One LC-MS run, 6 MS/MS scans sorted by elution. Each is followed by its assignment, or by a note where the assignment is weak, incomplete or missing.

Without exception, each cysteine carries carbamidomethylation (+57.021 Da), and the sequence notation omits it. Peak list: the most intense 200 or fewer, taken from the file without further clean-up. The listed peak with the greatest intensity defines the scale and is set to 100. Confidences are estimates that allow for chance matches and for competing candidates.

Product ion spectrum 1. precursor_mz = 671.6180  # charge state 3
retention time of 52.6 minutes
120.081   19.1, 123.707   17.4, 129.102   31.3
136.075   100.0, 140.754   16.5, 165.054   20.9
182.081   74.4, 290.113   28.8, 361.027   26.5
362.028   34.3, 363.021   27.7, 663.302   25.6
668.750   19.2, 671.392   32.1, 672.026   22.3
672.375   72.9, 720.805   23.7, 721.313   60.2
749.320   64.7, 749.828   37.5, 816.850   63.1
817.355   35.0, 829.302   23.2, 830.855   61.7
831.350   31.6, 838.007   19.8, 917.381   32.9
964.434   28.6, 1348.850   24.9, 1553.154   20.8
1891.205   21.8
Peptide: R[Methyl]GGSDGYGSGRGFGDGYNGY (unlikely) / RGGSDGYGSGR[Methyl]GFGDGYNGY (unlikely)
Measured neutral mass: 2011.832 Da
Peak assignments for the first candidate: F immonium = 120.081, Y immonium = 136.075, y1 = 182.081, b14++ = 663.302, b15++ = 720.805, b16++ = 749.320, b16++ isotope = 749.828, b17++ = 830.855, b17++ isotope = 831.350

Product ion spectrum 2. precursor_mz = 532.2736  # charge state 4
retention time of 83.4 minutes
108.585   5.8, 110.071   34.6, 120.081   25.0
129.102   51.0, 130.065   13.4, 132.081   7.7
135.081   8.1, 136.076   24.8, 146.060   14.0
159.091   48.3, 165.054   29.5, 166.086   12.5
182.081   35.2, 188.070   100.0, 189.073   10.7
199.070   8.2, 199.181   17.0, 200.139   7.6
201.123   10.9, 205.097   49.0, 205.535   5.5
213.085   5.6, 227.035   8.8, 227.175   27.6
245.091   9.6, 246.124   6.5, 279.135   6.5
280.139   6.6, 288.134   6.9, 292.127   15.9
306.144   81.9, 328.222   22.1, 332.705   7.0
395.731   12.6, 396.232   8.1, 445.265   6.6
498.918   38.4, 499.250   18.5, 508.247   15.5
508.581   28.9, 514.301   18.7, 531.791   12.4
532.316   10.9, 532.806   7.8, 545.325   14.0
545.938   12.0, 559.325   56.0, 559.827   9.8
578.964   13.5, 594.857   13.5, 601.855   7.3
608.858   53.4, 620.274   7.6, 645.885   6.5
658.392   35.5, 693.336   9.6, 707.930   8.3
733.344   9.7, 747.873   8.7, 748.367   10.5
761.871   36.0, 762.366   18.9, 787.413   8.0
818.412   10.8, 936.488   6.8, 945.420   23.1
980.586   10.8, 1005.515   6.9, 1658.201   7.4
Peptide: DTAKGM[Oxidation]LPDPKNTHIVVSW as its M+1 isotope (confident)
Elemental formula: C94H149N25O29S
Cleavages seen: 10 of 18
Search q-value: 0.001
Protein's organism: Homo sapiens
Measured neutral mass: 2125.065 Da (M+1 peak)
Peak assignments: H immonium = 110.071, W immonium = 159.091, b2-H2O = 199.070, y1 = 205.097, y2 = 292.127, b14+++ = 508.247, b14+++ isotope = 508.581, b15+++ = 545.938, b16+++ = 578.964, b6 = 620.274, b13++ = 693.336, b7 = 733.344, b14++ = 761.871, b15++ = 818.412, b9 = 945.420, y18++ = 1005.515

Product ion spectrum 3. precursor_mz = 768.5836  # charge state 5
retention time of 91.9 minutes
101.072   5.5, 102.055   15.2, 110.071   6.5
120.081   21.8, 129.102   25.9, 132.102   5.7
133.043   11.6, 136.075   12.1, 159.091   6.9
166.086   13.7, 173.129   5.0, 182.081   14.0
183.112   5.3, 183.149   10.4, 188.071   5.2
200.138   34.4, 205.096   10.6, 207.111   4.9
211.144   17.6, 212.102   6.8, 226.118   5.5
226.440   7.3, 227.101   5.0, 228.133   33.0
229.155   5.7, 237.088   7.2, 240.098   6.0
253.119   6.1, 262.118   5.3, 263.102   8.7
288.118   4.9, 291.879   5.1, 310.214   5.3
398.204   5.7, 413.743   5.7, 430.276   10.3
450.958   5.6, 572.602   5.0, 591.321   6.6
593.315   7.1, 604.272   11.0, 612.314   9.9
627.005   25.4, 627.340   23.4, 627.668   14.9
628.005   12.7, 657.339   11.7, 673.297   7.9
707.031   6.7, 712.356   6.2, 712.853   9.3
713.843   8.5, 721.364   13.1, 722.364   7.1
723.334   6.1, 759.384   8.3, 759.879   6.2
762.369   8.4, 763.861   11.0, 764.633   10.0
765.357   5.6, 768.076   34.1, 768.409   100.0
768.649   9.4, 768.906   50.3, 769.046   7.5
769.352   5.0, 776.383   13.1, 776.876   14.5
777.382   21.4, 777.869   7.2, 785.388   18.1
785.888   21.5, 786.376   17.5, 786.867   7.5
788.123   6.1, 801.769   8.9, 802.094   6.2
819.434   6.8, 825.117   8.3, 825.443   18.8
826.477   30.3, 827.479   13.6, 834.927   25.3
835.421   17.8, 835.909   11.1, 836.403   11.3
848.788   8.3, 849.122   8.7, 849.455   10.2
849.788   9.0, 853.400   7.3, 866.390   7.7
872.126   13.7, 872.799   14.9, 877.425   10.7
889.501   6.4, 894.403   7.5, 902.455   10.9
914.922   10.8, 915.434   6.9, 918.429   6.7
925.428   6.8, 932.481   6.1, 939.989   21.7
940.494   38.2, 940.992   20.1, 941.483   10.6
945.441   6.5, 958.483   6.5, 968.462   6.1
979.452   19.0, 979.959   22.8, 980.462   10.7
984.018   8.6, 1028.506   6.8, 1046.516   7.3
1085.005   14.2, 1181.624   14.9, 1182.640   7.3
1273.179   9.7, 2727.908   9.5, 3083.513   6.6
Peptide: NLDFNPPHVHGIDDVTGEPLVQQEDDKPEAVAARL as its M+3 isotope (probable)
Elemental formula: C167H259N47O57
Cleavages seen: 13 of 34
Protein's organism: Homo sapiens
Measured neutral mass: 3837.882 Da (M+3 peak)
Peak assignments: Q immonium = 101.072, E immonium = 102.055, H immonium = 110.071, F immonium = 120.081, y1 = 132.102, a2 = 200.138, b2 = 228.133, int TGE = 288.118, int PLV = 310.214, y8++ = 413.743, y4 = 430.276, b5 = 604.272, y17+++ = 627.005, y17+++ isotope = 627.340, y12++ = 657.339, y13-H2O++ = 712.356, y13-NH3++ = 712.853, y13++ = 721.364, y14-H2O++ = 776.383, y14-NH3++ = 776.876, y14-NH3++ isotope = 777.382, y14++ = 785.388, y14++ isotope = 785.888, b14++ = 786.376, y8 = 826.477, y8 isotope = 827.479, y15++ = 834.927, b15++ = 835.909, b16-H2O++ = 877.425, b17++ = 914.922, y17++ = 939.989, y17++ isotope = 940.494, y17++ 2nd isotope = 940.992, b18++ = 979.452, b18++ isotope = 979.959, b18++ 2nd isotope = 980.462

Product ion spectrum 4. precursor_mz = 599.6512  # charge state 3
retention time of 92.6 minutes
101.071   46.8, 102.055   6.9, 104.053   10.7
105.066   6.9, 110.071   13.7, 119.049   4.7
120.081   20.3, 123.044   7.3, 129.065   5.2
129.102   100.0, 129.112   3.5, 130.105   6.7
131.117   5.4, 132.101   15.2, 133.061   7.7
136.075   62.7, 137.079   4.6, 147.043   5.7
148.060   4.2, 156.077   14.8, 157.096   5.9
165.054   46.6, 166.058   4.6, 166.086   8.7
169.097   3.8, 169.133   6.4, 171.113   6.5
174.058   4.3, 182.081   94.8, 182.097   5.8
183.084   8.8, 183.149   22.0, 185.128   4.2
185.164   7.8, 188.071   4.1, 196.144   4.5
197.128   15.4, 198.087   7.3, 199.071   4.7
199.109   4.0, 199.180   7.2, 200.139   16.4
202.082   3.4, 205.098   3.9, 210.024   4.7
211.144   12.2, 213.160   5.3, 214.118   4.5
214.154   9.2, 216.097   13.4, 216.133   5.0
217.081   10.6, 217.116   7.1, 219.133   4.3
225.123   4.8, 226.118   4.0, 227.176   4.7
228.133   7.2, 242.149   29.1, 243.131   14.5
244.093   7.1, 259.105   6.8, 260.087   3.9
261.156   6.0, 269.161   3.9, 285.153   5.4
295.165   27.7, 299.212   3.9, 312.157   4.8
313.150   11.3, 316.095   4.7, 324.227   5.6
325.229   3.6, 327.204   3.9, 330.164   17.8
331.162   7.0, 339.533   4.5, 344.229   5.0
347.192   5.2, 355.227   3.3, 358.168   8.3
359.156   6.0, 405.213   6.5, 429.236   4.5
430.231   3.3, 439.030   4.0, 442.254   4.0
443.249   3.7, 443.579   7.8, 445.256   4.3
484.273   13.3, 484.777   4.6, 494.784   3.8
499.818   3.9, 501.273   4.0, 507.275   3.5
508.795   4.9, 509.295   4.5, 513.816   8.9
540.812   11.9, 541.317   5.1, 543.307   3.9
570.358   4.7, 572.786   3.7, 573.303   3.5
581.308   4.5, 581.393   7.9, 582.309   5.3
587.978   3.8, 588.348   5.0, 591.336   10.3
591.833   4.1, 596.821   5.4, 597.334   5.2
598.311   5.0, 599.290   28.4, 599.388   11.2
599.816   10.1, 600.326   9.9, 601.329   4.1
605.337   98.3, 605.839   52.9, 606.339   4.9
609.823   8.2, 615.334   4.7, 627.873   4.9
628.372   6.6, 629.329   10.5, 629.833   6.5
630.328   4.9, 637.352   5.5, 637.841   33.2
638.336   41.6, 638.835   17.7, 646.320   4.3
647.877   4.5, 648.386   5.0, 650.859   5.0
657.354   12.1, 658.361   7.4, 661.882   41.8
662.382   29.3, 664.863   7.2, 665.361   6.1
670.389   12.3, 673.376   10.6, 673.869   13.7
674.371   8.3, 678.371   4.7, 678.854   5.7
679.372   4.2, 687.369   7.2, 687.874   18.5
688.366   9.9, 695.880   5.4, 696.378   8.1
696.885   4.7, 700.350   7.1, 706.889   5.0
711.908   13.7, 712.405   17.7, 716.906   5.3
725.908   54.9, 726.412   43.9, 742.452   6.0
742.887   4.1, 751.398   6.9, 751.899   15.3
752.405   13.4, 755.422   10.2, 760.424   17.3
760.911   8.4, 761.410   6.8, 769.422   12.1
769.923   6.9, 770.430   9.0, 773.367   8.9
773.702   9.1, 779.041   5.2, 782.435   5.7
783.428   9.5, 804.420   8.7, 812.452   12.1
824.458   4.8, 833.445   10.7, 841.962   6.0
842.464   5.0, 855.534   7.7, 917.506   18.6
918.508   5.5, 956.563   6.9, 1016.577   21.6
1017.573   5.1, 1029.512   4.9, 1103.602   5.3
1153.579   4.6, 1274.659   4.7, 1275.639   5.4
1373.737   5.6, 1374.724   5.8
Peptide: KSKIMSELVSN[Deamidated]GVQIY (confident)
Elemental formula: C79H133N19O26S
Cleavages seen: 12 of 15
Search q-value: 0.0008
Protein's organism: Homo sapiens
Measured neutral mass: 1795.932 Da
Peak assignments: Q immonium = 101.071, E immonium = 102.055, M immonium = 104.053, Y immonium = 136.075, Y immonium isotope = 137.079, y1 = 182.081, y1 isotope = 183.084, b2-NH3 = 199.109, b2 = 216.133, int SN[Deamidated]G = 260.087, int GVQ = 285.153, y2 = 295.165, int SEL-H2O = 312.157, b3-NH3 = 327.204, int SEL = 330.164, b3 = 344.229, int VSN[Deamidated]G = 359.156, y3-H2O = 405.213, int SELV = 429.236, b9++ = 508.795, b9++ isotope = 509.295, b10-H2O++ = 543.307, b5 = 588.348, b11++ = 609.823, b12-H2O++ = 629.329, b12-H2O++ isotope = 629.833, b12++ = 638.336, b12++ isotope = 638.835, b13-H2O++ = 678.854, b13++ = 687.874, b14-H2O++ = 742.887, b14++ = 751.899, b14++ isotope = 752.405, b7 = 804.420, b8 = 917.506, b8 isotope = 918.508, b9 = 1016.577, b9 isotope = 1017.573, b10 = 1103.602, b12 = 1275.639, b13 = 1374.724

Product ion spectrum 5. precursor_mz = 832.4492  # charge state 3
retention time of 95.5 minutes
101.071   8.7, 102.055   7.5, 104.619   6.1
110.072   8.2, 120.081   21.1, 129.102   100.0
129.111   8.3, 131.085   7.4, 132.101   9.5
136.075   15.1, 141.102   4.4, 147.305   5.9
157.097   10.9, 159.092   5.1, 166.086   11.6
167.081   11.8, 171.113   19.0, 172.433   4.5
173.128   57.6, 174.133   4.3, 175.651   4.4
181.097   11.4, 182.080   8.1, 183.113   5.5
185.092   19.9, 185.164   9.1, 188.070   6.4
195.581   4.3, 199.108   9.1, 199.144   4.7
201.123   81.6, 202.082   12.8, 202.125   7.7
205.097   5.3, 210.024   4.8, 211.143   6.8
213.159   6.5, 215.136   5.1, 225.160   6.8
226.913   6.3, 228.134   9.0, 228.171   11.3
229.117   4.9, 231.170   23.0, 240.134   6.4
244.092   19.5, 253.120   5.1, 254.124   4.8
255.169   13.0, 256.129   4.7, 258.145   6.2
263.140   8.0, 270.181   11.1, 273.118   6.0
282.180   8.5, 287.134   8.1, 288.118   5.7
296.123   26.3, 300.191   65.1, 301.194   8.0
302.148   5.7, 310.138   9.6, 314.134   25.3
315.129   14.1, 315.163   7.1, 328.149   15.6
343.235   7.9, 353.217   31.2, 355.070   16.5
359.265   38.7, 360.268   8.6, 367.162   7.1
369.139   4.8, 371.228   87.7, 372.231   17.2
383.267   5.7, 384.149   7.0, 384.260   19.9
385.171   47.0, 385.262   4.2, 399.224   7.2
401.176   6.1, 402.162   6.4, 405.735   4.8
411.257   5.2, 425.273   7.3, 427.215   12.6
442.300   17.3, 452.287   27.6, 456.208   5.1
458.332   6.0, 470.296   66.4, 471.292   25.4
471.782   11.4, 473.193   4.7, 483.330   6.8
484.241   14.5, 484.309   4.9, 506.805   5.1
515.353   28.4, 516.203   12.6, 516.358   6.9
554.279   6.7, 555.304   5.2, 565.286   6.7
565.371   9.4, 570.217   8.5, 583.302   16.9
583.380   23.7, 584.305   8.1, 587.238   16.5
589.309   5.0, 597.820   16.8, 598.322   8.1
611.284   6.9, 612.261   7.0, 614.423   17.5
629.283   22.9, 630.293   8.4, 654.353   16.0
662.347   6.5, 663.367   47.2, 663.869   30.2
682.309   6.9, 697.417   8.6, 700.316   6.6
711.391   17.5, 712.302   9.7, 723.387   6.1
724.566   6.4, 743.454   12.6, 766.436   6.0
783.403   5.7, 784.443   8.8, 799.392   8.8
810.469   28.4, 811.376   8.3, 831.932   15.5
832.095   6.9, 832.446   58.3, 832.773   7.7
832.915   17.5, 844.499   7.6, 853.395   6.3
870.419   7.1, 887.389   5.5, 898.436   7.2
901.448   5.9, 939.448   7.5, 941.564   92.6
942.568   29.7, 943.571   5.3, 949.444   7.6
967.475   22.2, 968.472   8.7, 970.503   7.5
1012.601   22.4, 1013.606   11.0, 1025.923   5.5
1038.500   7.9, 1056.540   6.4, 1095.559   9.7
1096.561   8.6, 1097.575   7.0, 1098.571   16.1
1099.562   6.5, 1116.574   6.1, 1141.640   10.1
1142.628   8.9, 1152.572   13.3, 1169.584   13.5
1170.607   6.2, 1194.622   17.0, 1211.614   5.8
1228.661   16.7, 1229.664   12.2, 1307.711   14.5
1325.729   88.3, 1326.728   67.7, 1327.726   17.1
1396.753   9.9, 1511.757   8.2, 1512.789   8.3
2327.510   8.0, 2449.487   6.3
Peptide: SLVAVINSAQDAPSEAPTEVGVKVL as its M+1 isotope (confident)
Elemental formula: C109H184N28O38
Cleavages seen: 17 of 24
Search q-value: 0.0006
Protein's organism: Homo sapiens
Measured neutral mass: 2494.326 Da (M+1 peak)
Peak assignments: Q immonium = 101.071, E immonium = 102.055, int VG-CO = 129.102, y1 = 132.101, int VG = 157.097, int PS-H2O = 167.081, int VA = 171.113, a2 = 173.128, a2 isotope = 174.133, int PT-H2O = 181.097, b2-H2O = 183.113, int PS = 185.092, int PT = 199.108, b2 = 201.123, int NS = 202.082, b2 isotope = 202.125, y2-H2O = 213.159, int IN = 228.134, int VK = 228.171, int EV = 229.117, y2 = 231.170, int QD = 244.092, int APS = 256.129, int VAV = 270.181, int NSA = 273.118, b3-H2O = 282.180, int SAQ = 287.134, int SEA = 288.118, int PSE-H2O = 296.123, b3 = 300.191, b3 isotope = 301.194, int PTE-H2O = 310.138, int PSE = 314.134, int AQD = 315.129, int INS = 315.163, int PTE = 328.149, a4 = 343.235, b4-H2O = 353.217, y3 = 359.265, y3 isotope = 360.268, b4 = 371.228, b4 isotope = 372.231, int LVAV = 383.267, int VGVK = 384.260, int APSE = 385.171, int VGVK isotope = 385.262, int NSAQ = 401.176, int SAQD = 402.162, int PTEV = 427.215, a5 = 442.300, b5-H2O = 452.287, y4 = 458.332, b5 = 470.296, int PTEVG = 484.241, y10++ = 506.805, y5 = 515.353, y5 isotope = 516.358, b6-H2O = 565.371, b6 = 583.380, y6 = 614.423, y13++ = 663.367, y13++ isotope = 663.869, b7 = 697.417, b8-H2O = 766.436, y9 = 941.564, y9 isotope = 942.568, y9 2nd isotope = 943.571, y10 = 1012.601, y10 isotope = 1013.606, b11 = 1098.571, y11 = 1141.640, y13-H2O = 1307.711, y13 = 1325.729, y13 isotope = 1326.728, y13 2nd isotope = 1327.726, y14 = 1396.753

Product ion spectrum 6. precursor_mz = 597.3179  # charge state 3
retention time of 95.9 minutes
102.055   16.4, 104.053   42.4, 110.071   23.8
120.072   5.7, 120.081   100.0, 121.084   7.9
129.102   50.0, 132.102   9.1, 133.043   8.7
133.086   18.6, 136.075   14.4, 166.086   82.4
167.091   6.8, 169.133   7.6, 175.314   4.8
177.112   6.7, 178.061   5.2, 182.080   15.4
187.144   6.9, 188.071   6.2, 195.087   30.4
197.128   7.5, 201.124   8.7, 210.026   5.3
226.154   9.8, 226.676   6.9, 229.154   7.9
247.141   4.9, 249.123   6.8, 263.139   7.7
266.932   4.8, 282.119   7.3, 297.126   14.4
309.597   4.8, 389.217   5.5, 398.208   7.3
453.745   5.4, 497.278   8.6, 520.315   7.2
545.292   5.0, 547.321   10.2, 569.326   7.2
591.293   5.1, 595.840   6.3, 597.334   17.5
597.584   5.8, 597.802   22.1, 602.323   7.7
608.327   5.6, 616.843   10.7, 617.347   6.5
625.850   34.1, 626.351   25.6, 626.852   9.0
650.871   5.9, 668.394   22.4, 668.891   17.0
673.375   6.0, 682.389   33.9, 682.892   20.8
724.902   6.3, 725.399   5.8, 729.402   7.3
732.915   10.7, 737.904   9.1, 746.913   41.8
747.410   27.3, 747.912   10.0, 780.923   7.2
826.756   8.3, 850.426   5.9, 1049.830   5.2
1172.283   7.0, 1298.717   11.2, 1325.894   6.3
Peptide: GHSKNIRTVVTGIEMF as its M+1 isotope (probable)
Elemental formula: C78H129N23O23S
Cleavages seen: 7 of 15
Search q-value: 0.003
Protein's organism: Homo sapiens
Measured neutral mass: 1788.932 Da (M+1 peak)
Peak assignments: E immonium = 102.055, M immonium = 104.053, H immonium = 110.071, F immonium = 120.081, F immonium isotope = 121.084, y1 = 166.086, y1 isotope = 167.091, b2 = 195.087, int TV = 201.124, b3 = 282.119, y2 = 297.126, b9++ = 497.278, b12-H2O++ = 616.843, b12-H2O++ isotope = 617.347, b12++ = 625.850, b12++ isotope = 626.351, b12++ 2nd isotope = 626.852, b13++ = 682.389, b13++ isotope = 682.892, b14-H2O++ = 737.904, b14++ = 746.913, b14++ isotope = 747.410, b14++ 2nd isotope = 747.912

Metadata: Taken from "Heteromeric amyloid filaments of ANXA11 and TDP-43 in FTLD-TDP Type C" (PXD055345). Taxon: Homo sapiens. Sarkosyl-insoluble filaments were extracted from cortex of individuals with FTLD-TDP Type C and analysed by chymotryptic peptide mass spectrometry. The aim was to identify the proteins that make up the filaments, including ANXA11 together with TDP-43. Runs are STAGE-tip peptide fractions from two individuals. Sample details: material: prefrontal cortex, sarkosyl-insoluble filament extract; clinical group: FTLD-TDP type C; extract: sarkosyl-insoluble, chymotrypsin digest; fraction: 5. Digested with chymotrypsin. Note that the data were acquired on Q Exactive Plus with HCD fragmentation.